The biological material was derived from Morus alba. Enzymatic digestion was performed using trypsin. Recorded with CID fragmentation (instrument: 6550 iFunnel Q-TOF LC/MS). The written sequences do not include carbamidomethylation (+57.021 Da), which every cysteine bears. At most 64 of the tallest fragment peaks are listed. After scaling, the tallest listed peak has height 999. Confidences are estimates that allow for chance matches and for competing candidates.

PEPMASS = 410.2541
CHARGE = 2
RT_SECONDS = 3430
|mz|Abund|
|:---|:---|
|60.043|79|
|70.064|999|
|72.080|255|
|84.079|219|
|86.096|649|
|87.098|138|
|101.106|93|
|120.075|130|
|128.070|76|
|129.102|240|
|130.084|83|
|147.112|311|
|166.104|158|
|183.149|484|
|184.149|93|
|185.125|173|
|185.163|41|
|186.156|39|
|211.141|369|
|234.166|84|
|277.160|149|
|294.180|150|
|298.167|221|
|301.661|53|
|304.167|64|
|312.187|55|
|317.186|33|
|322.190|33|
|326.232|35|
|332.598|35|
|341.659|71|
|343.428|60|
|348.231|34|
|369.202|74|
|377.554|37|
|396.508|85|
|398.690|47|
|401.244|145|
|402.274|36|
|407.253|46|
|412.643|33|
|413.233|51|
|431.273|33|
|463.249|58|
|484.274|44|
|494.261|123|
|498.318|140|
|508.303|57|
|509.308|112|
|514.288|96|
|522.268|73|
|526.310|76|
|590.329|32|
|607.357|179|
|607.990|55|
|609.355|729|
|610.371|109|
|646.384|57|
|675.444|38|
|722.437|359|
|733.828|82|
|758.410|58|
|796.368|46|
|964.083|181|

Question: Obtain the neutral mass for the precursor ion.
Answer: Evaluating 2 × (m/z − 1.00728) gives 818.494 Da.

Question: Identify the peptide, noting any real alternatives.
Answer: PLTTLFK
Estimated probability: 0.99

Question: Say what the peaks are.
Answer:
immonium P	70.064
immonium K-NH3	84.079
immonium L/I	86.096
immonium L/I 13C	87.098
immonium K	101.106
y1-H2O	129.102
y1-NH3	130.084
y1	147.112
a2	183.149
b2	211.141
y2	294.180
b3	312.187
p-H2O 2+	401.244
y3	407.253
b4	413.233
int(TTLF)	463.249
y4	508.303
b5	526.310
y5	609.355
y6	722.437

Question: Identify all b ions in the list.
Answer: b2, b3, b4 and b5.

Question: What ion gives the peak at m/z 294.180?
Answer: The annotation at m/z 294.180 is y2, which stands for the last 2 residues (FK), charge 1+.

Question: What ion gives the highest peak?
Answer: It is immonium P at m/z 70.064: the immonium ion of proline.